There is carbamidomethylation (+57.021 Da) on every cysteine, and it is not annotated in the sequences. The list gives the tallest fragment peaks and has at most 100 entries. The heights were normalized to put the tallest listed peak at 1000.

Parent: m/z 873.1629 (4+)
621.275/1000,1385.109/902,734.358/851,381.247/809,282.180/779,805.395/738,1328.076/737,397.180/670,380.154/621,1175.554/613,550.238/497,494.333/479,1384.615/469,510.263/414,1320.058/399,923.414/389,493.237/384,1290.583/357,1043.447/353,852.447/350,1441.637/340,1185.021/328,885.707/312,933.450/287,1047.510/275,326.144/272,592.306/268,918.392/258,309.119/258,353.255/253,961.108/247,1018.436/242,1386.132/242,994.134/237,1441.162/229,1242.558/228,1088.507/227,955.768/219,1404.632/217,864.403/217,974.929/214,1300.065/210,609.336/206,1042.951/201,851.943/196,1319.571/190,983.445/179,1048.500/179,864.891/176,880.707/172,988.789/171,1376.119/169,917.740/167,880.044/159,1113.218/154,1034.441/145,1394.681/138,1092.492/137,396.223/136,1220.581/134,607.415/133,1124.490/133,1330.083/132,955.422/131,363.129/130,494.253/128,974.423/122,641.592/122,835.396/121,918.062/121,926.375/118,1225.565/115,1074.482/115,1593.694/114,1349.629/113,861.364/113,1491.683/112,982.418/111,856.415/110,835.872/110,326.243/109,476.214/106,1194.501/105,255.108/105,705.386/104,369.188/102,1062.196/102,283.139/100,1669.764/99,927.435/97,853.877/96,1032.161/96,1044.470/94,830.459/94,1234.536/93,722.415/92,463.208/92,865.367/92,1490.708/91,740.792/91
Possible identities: {"NNPAIVIIGNN(+0.98)GQVHYDHQNDGANQALASCQR": 0.90, "NNPAIVIIGN(+0.98)NGQVHYDHQNDGANQALASCQR": 0.10}
These differ only in where the modification sits.
Theoretical neutral mass: 3488.6240 Da | Error: -0.4 ppm | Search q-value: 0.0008 | Protein: Lectin, mannose binding 1 (LMAN1, A0A8C0MS49) | Residues: 169-200 | Precursor neutral mass: 3488.622 Da | Stretches of unproven order: N1-P3, G9-N10, G12-Q13, Y16-D17, H18-Q19, G22-A23, C30-R32
Assigned peaks under the best match: 282.180: int PAI, 283.139: int NPA, 309.119: b3-NH3, 326.144: b3, 326.243: int IVI, 369.188: a4, 380.154: b4-NH3, 381.247: int PAIV, 396.223: int NPAI, 397.180: b4, 463.208: y3, 493.237: b5-NH3, 494.333: int PAIVI, 510.263: b5, 550.238: y4, 592.306: b6-NH3, 607.415: int PAIVII, 609.336: b6, 621.275: y5, 705.386: b7-NH3, 722.415: b7, 734.358: y6, 805.395: y7, 885.707: y24(3+), 923.414: y25(3+), 933.450: y8, 961.108: y26(3+), 974.423: y17(2+), 974.929: y17(2+) iso1, 994.134: y27(3+), 1034.441: y18-NH3(2+), 1042.951: y18(2+), 1043.447: y18(2+) iso1, 1047.510: y9, 1092.492: y19(2+), 1175.554: y11, 1185.021: y21(2+), 1242.558: y22(2+), 1290.583: y12, 1319.571: y24-NH3(2+), 1328.076: y24(2+), 1376.119: y25-NH3(2+), 1384.615: y25(2+), 1385.109: y25(2+) iso1, 1404.632: y13, 1441.162: y26(2+), 1490.708: y27(2+), 1669.764: y15

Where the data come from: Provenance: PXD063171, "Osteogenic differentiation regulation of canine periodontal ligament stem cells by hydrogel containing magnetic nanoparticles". Sample from Canis lupus lupus. Sample details: material: periodontal ligament stem cells. Digestion: trypsin. Acquisition instrument: Q Exactive.